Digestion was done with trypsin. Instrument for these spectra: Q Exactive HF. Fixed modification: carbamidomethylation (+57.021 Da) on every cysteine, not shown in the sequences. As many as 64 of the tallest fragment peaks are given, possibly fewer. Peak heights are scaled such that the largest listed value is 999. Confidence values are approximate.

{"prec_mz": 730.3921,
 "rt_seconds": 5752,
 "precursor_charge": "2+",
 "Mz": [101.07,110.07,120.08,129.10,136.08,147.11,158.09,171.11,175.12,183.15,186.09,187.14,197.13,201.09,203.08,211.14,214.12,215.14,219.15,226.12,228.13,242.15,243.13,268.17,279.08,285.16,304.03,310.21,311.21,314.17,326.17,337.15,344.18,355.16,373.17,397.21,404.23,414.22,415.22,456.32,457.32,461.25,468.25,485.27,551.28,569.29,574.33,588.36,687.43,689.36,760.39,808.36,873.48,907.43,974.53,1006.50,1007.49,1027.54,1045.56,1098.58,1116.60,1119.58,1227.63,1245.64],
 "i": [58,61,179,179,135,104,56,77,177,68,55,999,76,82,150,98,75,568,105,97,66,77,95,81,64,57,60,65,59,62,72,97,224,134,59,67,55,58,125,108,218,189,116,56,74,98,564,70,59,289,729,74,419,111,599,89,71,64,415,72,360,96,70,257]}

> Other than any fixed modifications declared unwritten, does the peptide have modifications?
Modifications to report: none.

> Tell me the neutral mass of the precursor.
1458.770 Da, the result of (m/z minus 1.00728) times 2.

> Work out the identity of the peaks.
y1 +R = 175.12 | y4 +SAA = 404.23 | y5 +G = 461.25 | y6 +L = 574.33 | y7 +D = 689.36 | y8 +A = 760.39 | y9 +I = 873.48 | y10 +T = 974.53 | y11 +A = 1045.56 | y12 +A = 1116.60 | y13 +E = 1245.64 | b2 +TL = 215.14 | b3 +E = 344.18 | b4 +A = 415.22 | y1-NH3 = 158.09 | y12-H2O = 1098.58 | y13-H2O = 1227.63 | b2-H2O = 197.13 | b3-H2O = 326.17 | b4-H2O = 397.21 | b5-H2O = 468.25 | b6-H2O = 569.29 | a2 = 187.14 | internal-LG = 171.11 | internal-EA = 201.09 | internal-LE = 243.13 | internal-LEA = 314.17 | internal-EAAT = 373.17

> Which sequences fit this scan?
1) TLEAATIADLGSAAR, confident, 99%

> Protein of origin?
Chaperonin GroEL (groEL, A0AAI8QI73), residues 307 to 321.

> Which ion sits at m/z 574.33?
The signal at m/z 574.33 corresponds to y6, namely the last 6 residues (LGSAAR), charge 1+.

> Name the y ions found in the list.
y1, y4, y5, y6, y7, y8, y9, y10, y11, y12 and y13.